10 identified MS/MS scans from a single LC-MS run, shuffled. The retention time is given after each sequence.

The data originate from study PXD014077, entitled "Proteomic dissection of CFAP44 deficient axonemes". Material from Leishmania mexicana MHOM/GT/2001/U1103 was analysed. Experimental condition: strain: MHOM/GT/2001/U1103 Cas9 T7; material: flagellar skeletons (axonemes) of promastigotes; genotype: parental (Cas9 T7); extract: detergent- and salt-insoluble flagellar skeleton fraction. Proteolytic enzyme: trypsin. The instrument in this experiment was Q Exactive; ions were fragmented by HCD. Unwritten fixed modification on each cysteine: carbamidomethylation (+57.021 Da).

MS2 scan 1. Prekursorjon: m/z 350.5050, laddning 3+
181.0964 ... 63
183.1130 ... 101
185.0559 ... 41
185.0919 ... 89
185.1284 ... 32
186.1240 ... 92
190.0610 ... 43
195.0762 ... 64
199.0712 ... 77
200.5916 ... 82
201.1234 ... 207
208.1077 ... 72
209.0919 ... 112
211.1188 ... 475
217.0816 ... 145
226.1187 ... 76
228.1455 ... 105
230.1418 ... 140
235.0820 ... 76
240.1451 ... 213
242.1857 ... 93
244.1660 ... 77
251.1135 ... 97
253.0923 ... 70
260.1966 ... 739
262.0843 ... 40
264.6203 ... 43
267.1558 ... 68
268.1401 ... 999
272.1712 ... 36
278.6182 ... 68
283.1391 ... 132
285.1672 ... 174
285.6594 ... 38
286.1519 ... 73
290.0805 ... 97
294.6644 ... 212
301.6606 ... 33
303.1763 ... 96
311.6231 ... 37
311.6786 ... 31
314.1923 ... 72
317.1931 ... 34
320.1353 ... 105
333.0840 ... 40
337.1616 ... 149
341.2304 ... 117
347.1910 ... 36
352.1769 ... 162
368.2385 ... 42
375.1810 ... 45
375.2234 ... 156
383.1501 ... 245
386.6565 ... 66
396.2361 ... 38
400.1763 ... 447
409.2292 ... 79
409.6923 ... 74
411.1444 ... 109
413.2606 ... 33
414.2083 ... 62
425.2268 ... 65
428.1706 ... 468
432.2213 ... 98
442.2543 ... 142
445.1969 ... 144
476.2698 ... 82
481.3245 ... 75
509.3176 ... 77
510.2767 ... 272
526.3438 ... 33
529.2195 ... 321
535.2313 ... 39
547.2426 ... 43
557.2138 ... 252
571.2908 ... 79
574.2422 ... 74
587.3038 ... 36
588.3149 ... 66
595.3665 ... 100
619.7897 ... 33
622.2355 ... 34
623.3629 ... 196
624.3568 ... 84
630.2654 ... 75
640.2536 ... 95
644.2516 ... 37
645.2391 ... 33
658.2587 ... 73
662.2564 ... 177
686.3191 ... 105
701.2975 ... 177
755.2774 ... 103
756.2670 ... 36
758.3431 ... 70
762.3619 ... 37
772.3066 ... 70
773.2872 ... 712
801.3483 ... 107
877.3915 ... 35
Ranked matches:
#1 QRCETDLK [99%]
Fragment annotation: 260.1966 -> y2, 375.2234 -> y3, 476.2698 -> y4, 285.1672 -> b2, 445.1969 -> b3, 574.2422 -> b4, 242.1857 -> y2-18, 587.3038 -> y5-18, 267.1558 -> b2-18, 268.1401 -> b2-17, 428.1706 -> b3-17, 557.2138 -> b4-17, 278.6182 -> b4-18^2, 658.2587 -> b5-17, 772.3066 -> b6-18, 773.2872 -> b6-17, 386.6565 -> b6-18^2
Retention time: 14.6 min

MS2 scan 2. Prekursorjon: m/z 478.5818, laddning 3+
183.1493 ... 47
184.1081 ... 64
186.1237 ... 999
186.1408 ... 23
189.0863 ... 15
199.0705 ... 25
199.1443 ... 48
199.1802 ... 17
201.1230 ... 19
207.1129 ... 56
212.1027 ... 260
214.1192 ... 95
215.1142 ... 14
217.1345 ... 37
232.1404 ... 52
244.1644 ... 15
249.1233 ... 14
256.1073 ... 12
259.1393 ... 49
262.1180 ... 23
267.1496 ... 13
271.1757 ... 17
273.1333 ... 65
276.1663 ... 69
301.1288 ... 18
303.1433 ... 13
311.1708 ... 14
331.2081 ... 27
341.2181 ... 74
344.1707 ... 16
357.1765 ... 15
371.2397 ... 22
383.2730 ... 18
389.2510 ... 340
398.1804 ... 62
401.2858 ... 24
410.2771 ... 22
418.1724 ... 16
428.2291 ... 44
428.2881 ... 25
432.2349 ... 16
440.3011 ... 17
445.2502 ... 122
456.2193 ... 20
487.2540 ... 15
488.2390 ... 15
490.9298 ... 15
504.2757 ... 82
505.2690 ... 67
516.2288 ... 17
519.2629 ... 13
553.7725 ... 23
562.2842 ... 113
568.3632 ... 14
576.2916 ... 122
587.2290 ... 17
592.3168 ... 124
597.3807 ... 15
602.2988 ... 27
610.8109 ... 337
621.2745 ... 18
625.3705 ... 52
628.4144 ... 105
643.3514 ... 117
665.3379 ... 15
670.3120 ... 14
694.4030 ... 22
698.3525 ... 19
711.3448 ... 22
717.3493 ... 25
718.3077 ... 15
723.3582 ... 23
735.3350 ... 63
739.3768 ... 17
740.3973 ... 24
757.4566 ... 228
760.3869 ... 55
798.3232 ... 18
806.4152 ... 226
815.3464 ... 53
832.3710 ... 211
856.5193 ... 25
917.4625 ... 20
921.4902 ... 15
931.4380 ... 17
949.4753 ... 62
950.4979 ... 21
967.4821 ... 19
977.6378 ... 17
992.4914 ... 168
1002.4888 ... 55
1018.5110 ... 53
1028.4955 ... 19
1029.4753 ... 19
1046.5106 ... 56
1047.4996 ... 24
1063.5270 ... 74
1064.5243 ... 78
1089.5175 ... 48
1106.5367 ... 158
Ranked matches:
#1 NVPNWYRDITR [99%]
Fragment annotation: 276.1663 -> y2, 389.2510 -> y3, 504.2757 -> y4, 505.2690 -> y7^2, 562.2842 -> y8^2, 610.8109 -> y9^2, 214.1192 -> b2, 311.1708 -> b3, 259.1393 -> y2-17, 371.2397 -> y3-18, 487.2540 -> y4-17, 643.3514 -> y5-17, 806.4152 -> y6-17, 992.4914 -> y7-17, 1106.5367 -> y8-17, 553.7725 -> y8-17^2, 602.2988 -> y9-17^2, 186.1237 -> a2, 184.1081 -> int PN-28, 212.1027 -> int PN, 273.1333 -> int NW-28, 301.1288 -> int NW, 398.1804 -> int PNW, 621.2745 -> int WYRD, 717.3493 -> int PNWYR, 832.3710 -> int PNWYRD
Retention time: 46.5 min

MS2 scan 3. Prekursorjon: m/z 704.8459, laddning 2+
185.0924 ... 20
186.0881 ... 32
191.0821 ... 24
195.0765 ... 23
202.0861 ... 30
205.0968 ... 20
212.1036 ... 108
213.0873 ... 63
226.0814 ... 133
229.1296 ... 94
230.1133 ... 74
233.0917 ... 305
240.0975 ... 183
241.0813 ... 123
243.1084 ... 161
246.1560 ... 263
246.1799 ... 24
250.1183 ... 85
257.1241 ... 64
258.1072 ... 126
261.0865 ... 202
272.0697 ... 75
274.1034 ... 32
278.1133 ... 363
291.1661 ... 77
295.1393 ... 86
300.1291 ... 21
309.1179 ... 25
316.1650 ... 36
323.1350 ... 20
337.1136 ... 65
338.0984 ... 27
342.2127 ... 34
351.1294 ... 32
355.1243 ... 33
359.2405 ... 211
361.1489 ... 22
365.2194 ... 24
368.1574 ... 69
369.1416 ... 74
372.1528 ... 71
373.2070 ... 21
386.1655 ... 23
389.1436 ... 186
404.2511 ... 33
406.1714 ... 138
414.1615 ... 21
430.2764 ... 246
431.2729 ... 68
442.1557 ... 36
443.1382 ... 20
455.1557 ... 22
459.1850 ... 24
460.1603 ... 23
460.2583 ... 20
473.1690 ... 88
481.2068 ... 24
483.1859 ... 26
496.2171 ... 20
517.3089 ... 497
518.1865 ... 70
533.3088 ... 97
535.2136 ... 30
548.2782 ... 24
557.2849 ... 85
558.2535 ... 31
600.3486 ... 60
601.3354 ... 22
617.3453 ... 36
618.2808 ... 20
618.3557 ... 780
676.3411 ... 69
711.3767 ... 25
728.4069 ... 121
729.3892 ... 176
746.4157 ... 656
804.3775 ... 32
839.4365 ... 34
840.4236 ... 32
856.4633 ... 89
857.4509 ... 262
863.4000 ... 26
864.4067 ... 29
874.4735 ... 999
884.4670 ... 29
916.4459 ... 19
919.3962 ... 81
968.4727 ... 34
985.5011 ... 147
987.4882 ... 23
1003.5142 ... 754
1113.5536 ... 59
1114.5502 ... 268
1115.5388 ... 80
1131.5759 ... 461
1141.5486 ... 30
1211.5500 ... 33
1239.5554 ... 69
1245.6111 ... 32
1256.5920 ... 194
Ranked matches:
#1 YNQEQQTSALAR [99%]
Fragment annotation: 246.1560 -> y2, 359.2405 -> y3, 430.2764 -> y4, 517.3089 -> y5, 618.3557 -> y6, 746.4157 -> y7, 874.4735 -> y8, 1003.5142 -> y9, 1131.5759 -> y10, 1245.6111 -> y11, 278.1133 -> b2, 406.1714 -> b3, 535.2136 -> b4, 229.1296 -> y2-17, 342.2127 -> y3-17, 600.3486 -> y6-18, 601.3354 -> y6-17, 728.4069 -> y7-18, 729.3892 -> y7-17, 856.4633 -> y8-18, 857.4509 -> y8-17, 985.5011 -> y9-18, 1113.5536 -> y10-18, 1114.5502 -> y10-17, 557.2849 -> y10-18^2, 261.0865 -> b2-17, 389.1436 -> b3-17, 518.1865 -> b4-17, 250.1183 -> a2, 212.1036 -> int QT-18, 230.1133 -> int QT, 240.0975 -> int QE-18, 243.1084 -> int NQ, 257.1241 -> int QQ, 258.1072 -> int QE, 368.1574 -> int QEQ-18, 372.1528 -> int NQE, 373.2070 -> int TSAL, 386.1655 -> int QEQ
Retention time: 21.4 min

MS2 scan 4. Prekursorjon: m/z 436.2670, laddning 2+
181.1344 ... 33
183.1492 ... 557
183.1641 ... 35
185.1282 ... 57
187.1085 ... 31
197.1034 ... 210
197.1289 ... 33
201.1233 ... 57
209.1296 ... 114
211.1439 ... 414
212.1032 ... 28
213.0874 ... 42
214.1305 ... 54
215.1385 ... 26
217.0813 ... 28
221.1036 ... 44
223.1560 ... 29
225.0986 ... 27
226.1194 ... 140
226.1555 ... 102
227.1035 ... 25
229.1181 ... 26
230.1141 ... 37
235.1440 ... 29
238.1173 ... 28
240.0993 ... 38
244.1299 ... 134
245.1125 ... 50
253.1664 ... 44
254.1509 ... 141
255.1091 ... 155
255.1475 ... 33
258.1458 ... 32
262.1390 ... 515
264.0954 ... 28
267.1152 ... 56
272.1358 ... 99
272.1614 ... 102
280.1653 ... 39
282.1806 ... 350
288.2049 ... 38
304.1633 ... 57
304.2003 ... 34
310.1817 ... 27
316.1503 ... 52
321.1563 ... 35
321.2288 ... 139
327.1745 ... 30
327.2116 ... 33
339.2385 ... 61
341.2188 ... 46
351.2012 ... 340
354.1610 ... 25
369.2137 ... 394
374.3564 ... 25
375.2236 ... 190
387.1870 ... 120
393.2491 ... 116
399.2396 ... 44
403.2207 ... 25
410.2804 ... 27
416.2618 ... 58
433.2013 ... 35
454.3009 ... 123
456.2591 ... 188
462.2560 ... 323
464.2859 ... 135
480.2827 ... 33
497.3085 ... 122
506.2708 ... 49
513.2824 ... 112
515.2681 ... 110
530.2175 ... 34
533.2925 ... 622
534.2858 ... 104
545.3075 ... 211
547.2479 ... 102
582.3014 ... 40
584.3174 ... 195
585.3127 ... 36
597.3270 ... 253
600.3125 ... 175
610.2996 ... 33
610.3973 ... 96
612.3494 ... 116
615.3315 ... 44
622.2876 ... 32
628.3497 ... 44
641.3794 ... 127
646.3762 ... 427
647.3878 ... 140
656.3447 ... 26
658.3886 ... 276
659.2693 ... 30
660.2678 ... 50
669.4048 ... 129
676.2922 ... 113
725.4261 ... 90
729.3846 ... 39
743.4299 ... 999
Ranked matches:
#1 KPLASIDK [99%]
Fragment annotation: 262.1390 -> y2, 375.2236 -> y3, 462.2560 -> y4, 533.2925 -> y5, 646.3762 -> y6, 743.4299 -> y7, 226.1555 -> b2, 339.2385 -> b3, 410.2804 -> b4, 497.3085 -> b5, 610.3973 -> b6, 725.4261 -> b7, 244.1299 -> y2-18, 245.1125 -> y2-17, 258.1458 -> y5-18^2, 209.1296 -> b2-17, 321.2288 -> b3-18, 393.2491 -> b4-17, 197.1289 -> b4-17^2, 480.2827 -> b5-17, 254.1509 -> int LAS-18, 272.1614 -> int LAS, 282.1806 -> int PLA, 316.1503 -> int SID, 369.2137 -> int PLAS, 387.1870 -> int ASID, 597.3270 -> int PLASID
Probably mixed in: GRIEQLR [z=2] - 214.1305 -> b2, 288.2049 -> y2, 327.2116 -> b3, 416.2618 -> y3, 456.2591 -> b4, 545.3075 -> y4, 584.3174 -> b5, 658.3886 -> y5
Retention time: 18.5 min

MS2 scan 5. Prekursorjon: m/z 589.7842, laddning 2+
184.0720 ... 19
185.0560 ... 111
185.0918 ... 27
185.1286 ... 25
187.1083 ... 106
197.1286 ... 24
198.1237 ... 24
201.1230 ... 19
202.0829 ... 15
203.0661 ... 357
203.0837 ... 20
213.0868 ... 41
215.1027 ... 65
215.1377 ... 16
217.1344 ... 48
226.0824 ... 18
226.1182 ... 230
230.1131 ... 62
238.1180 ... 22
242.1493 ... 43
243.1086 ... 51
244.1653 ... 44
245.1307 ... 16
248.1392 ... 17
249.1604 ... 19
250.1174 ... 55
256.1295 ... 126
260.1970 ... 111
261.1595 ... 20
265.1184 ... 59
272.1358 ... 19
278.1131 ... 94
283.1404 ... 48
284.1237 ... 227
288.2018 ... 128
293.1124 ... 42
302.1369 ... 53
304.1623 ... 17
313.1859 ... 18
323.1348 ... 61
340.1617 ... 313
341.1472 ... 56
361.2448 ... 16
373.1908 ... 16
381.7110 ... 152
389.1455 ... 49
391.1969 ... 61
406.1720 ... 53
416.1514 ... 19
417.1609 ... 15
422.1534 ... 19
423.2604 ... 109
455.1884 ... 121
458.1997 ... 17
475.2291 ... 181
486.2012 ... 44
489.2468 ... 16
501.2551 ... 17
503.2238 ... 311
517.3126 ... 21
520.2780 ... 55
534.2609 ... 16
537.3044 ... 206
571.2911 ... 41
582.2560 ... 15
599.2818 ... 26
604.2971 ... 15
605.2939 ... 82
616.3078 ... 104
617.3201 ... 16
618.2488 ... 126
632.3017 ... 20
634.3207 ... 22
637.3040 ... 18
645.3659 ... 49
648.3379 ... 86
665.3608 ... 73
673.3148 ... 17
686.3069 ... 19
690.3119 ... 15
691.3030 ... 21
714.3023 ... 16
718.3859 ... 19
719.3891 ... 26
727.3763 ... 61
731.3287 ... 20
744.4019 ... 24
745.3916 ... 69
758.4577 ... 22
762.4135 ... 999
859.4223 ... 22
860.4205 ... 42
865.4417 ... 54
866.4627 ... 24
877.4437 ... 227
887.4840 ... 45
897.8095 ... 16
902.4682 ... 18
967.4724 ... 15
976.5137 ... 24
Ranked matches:
#1 DSVDPQNYLK [90%]
Fragment annotation: 260.1970 -> y2, 423.2604 -> y3, 537.3044 -> y4, 665.3608 -> y5, 762.4135 -> y6, 381.7110 -> y6^2, 877.4437 -> y7, 976.5137 -> y8, 203.0661 -> b2, 302.1369 -> b3, 417.1609 -> b4, 520.2780 -> y4-17, 648.3379 -> y5-17, 745.3916 -> y6-17, 859.4223 -> y7-18, 860.4205 -> y7-17, 185.0560 -> b2-18, 284.1237 -> b3-18, 185.0918 -> int DP-28, 187.1083 -> int SV, 198.1237 -> int PQ-28, 213.0868 -> int DP, 215.1027 -> int VD, 226.1182 -> int PQ, 243.1086 -> int QN, 250.1174 -> int NY-28, 278.1131 -> int NY, 340.1617 -> int PQN, 341.1472 -> int DPQ, 391.1969 -> int NYL, 406.1720 -> int QNY, 455.1884 -> int DPQN, 503.2238 -> int PQNY, 616.3078 -> int PQNYL
Retention time: 40.3 min

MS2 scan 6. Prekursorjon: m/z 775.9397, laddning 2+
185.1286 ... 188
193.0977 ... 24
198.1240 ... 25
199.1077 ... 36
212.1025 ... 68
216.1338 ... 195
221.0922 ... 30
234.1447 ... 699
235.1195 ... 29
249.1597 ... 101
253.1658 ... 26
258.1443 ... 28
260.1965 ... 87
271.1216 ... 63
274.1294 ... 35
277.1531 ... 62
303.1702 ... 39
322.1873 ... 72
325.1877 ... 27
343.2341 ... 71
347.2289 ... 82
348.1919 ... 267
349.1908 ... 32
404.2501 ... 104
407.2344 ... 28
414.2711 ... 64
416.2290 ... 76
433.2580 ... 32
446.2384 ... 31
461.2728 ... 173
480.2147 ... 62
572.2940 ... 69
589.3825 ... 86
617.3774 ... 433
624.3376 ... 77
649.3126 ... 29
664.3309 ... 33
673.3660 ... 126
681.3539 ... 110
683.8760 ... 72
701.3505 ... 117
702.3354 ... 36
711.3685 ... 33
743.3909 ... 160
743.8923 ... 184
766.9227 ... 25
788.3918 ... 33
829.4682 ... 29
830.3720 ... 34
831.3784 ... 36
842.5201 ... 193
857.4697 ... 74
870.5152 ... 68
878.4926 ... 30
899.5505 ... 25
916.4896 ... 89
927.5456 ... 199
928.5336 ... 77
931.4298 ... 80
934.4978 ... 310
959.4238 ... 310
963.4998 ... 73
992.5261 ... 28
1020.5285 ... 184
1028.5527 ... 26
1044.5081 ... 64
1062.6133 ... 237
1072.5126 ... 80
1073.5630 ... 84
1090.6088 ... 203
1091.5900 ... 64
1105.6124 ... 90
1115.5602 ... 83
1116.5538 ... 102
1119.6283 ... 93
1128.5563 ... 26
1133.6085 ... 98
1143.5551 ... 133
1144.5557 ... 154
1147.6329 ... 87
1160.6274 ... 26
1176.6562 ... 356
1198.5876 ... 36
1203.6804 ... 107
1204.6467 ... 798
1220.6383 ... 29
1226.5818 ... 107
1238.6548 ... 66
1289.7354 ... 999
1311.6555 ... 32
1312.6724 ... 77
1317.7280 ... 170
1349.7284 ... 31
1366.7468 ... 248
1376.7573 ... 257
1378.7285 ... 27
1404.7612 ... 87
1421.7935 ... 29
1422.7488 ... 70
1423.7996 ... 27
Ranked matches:
#1 AIYLRPGVGYGGLSK [99%]
Fragment annotation: 234.1447 -> y2, 347.2289 -> y3, 404.2501 -> y4, 624.3376 -> y6, 681.3539 -> y7, 934.4978 -> y10, 1203.6804 -> y12, 1366.7468 -> y13, 683.8760 -> y13^2, 185.1286 -> b2, 348.1919 -> b3, 461.2728 -> b4, 617.3774 -> b5, 870.5152 -> b8, 927.5456 -> b9, 1090.6088 -> b10, 1147.6329 -> b11, 1204.6467 -> b12, 1317.7280 -> b13, 1404.7612 -> b14, 216.1338 -> y2-18, 664.3309 -> y7-17, 916.4896 -> y10-18, 1349.7284 -> y13-17, 589.3825 -> a5, 842.5201 -> a8, 899.5505 -> a9, 1062.6133 -> a10, 1119.6283 -> a11, 1176.6562 -> a12, 1289.7354 -> a13, 193.0977 -> int GY-28, 221.0922 -> int GY, 249.1597 -> int IY-28, 258.1443 -> int GLS, 277.1531 -> int IY, 433.2580 -> int YLR
Probably mixed in: MRQGVEEELAM(ox)LK [z=2] - 260.1965 -> y2, 407.2344 -> y3, 572.2940 -> b5, 959.4238 -> b8, 1072.5126 -> b9
Retention time: 44.3 min

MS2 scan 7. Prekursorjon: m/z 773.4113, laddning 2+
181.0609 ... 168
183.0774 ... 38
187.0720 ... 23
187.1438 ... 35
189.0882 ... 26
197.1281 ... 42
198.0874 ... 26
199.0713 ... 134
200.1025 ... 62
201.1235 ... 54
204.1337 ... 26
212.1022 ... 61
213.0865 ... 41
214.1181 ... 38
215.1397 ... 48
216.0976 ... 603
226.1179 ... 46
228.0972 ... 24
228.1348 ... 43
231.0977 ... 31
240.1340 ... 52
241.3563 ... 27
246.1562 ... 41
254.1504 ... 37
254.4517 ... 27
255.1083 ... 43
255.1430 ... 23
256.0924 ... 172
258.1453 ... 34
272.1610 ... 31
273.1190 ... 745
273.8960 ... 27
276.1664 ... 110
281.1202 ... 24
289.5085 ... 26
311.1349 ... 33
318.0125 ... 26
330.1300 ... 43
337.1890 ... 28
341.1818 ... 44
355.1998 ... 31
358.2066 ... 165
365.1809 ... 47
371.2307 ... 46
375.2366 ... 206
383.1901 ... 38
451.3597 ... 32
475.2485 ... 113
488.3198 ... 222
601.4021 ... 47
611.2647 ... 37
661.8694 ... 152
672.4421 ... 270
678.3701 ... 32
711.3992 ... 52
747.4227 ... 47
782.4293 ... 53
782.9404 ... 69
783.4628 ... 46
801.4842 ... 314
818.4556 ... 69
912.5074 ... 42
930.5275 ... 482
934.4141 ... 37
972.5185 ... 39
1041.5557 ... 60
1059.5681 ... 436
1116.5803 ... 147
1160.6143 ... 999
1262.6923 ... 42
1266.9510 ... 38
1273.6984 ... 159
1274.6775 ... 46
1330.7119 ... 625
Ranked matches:
#1 SQGLTEEEALIVTR [99%]
Fragment annotation: 276.1664 -> y2, 375.2366 -> y3, 488.3198 -> y4, 601.4021 -> y5, 672.4421 -> y6, 801.4842 -> y7, 930.5275 -> y8, 1059.5681 -> y9, 1160.6143 -> y10, 1273.6984 -> y11, 1330.7119 -> y12, 216.0976 -> b2, 273.1190 -> b3, 358.2066 -> y3-17, 912.5074 -> y8-18, 1041.5557 -> y9-18, 198.0874 -> b2-18, 199.0713 -> b2-17, 255.1083 -> b3-18, 256.0924 -> b3-17, 187.1438 -> int LT-28, 197.1281 -> int LT-18, 201.1235 -> int VT, 213.0865 -> int TE-18, 215.1397 -> int LT, 231.0977 -> int TE, 254.1504 -> int GLT-18, 272.1610 -> int GLT, 330.1300 -> int EEA
Retention time: 50.3 min

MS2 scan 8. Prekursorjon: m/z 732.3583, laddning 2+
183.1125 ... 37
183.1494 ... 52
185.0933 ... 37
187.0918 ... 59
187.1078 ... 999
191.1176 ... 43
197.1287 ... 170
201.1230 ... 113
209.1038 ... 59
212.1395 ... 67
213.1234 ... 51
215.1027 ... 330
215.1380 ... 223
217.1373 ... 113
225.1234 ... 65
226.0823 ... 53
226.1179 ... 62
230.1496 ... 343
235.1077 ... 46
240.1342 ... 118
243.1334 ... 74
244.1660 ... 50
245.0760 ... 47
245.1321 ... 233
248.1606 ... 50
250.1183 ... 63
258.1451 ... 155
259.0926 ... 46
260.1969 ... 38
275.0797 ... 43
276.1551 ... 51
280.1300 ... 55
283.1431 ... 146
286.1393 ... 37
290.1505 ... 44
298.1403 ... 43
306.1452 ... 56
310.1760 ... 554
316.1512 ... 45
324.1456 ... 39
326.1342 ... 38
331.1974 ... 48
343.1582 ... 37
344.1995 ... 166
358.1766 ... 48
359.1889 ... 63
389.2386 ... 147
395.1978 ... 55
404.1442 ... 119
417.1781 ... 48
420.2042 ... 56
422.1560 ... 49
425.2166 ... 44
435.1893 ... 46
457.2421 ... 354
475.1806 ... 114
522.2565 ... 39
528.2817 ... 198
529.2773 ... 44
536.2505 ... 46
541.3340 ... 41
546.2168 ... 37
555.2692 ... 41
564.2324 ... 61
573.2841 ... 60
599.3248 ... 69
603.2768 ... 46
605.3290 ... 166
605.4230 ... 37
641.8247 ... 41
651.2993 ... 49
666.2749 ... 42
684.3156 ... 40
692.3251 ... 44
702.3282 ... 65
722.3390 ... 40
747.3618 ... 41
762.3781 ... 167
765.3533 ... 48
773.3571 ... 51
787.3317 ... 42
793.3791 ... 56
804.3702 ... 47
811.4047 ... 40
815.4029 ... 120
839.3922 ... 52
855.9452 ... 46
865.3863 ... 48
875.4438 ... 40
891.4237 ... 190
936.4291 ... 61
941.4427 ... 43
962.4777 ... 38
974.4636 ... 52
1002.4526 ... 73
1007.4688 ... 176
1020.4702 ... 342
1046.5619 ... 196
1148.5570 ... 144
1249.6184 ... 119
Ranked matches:
#1 DVTKEEYAAFYK [99%]
Fragment annotation: 310.1760 -> y2, 457.2421 -> y3, 528.2817 -> y4, 599.3248 -> y5, 762.3781 -> y6, 891.4237 -> y7, 1020.4702 -> y8, 1148.5570 -> y9, 1249.6184 -> y10, 215.1027 -> b2, 316.1512 -> b3, 573.2841 -> b5, 702.3282 -> b6, 865.3863 -> b7, 936.4291 -> b8, 1007.4688 -> b9, 1002.4526 -> y8-18, 298.1403 -> b3-18, 555.2692 -> b5-18, 684.3156 -> b6-18, 343.1582 -> b6-17^2, 187.1078 -> a2, 183.1125 -> int VT-18, 201.1230 -> int VT, 212.1395 -> int TK-18, 230.1496 -> int TK, 235.1077 -> int YA, 240.1342 -> int KE-18, 258.1451 -> int KE, 259.0926 -> int EE, 290.1505 -> int AAF, 306.1452 -> int YAA, 404.1442 -> int EEY-18, 422.1560 -> int EEY, 435.1893 -> int EYAA
Retention time: 39.6 min

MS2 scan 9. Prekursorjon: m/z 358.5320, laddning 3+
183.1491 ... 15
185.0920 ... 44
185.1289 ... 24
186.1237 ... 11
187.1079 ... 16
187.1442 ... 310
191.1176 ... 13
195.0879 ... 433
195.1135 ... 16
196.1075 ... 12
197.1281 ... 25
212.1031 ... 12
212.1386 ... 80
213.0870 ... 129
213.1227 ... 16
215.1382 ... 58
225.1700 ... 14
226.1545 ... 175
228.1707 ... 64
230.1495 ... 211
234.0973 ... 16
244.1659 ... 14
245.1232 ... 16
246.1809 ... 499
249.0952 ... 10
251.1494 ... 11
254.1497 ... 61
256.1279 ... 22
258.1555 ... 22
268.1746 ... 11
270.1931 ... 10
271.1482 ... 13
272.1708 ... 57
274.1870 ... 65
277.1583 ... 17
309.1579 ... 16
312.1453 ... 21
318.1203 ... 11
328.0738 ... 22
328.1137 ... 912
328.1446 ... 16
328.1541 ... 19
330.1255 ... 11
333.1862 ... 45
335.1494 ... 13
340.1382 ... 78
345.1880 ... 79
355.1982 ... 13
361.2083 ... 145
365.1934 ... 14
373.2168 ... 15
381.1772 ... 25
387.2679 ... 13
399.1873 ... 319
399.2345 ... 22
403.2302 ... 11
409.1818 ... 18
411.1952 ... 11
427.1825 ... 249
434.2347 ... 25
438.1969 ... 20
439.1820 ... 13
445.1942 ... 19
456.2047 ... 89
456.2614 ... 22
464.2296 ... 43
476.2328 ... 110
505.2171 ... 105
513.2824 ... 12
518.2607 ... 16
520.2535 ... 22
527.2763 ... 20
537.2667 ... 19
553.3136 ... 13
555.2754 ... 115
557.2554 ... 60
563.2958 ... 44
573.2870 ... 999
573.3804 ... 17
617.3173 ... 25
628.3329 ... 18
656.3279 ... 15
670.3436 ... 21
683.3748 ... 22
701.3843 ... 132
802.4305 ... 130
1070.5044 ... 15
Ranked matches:
#1 GTITKPDDVK [99%]
Fragment annotation: 246.1809 -> y2, 361.2083 -> y3, 476.2328 -> y4, 573.2870 -> y5, 701.3843 -> y6, 802.4305 -> y7, 228.1707 -> y2-18, 555.2754 -> y5-18, 683.3748 -> y6-18, 254.1497 -> b3-18, 355.1982 -> b4-18, 244.1659 -> a3, 328.1137 -> int PDD, 427.1825 -> int PDDV
Retention time: 17.4 min

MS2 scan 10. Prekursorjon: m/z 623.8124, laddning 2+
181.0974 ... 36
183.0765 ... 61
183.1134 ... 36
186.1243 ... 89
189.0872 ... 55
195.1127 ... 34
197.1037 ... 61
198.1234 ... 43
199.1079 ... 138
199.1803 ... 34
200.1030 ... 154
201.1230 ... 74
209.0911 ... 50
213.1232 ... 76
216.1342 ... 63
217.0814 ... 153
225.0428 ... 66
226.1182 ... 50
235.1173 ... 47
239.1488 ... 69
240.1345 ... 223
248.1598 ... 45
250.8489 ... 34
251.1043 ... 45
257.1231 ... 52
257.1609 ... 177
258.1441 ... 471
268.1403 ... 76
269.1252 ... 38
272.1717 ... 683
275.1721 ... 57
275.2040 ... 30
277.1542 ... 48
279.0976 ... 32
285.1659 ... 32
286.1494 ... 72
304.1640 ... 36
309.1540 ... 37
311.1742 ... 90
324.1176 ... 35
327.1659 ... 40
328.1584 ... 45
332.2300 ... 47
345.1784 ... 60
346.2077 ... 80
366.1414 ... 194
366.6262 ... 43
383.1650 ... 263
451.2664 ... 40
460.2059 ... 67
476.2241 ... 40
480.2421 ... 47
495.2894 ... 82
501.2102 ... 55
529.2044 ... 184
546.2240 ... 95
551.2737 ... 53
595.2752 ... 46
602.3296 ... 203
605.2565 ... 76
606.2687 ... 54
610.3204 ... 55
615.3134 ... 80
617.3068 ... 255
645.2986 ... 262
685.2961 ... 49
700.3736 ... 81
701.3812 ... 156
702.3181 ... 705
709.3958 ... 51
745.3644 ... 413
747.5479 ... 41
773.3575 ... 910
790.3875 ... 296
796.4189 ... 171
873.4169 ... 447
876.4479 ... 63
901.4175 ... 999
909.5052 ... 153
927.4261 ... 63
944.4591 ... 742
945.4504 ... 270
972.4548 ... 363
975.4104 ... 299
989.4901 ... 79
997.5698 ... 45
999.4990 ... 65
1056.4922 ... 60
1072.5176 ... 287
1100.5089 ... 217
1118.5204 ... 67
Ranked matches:
#1 (pyro)-QRDYVGAQAQK [99%]
Fragment annotation: 275.1721 -> y2, 346.2077 -> y3, 602.3296 -> y6, 268.1403 -> b2, 383.1650 -> b3, 546.2240 -> b4, 645.2986 -> b5, 702.3181 -> b6, 773.3575 -> b7, 901.4175 -> b8, 972.4548 -> b9, 1100.5089 -> b10, 257.1609 -> y2-18, 258.1441 -> y2-17, 366.1414 -> b3-17, 529.2044 -> b4-17, 685.2961 -> b6-17, 617.3068 -> a5, 745.3644 -> a7, 873.4169 -> a8, 944.4591 -> a9, 1072.5176 -> a10, 257.1231 -> int GAQ, 328.1584 -> int QAQ
Retention time: 20.6 min